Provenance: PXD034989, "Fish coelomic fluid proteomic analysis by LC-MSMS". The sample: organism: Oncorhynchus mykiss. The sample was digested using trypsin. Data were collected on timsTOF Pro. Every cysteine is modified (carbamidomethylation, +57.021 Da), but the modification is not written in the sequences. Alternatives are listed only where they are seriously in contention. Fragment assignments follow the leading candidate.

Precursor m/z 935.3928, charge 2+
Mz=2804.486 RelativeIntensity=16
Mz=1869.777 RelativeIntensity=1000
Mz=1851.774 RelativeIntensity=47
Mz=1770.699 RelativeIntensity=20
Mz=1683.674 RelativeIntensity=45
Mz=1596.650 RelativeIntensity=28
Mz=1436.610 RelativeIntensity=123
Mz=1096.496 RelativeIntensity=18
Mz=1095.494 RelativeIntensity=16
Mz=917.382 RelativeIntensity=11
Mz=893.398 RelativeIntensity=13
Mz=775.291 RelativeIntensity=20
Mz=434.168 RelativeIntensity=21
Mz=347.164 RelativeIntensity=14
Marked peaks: 347.164 = y3+; 893.398 = y7+; 1095.494 = y9+; 1436.610 = y12+; 1596.650 = y13+; 1683.674 = y14+; 1770.699 = y15+; 434.168 = b4+; 775.291 = b7+; 1869.777 = prec+; 1096.496 = y9+ 13C
Sequences that fit:
  VSSCPDETTCCLLGDR - 90%
Chemical formula: C72H120N22O30S3; Measured neutral mass: 1868.771 Da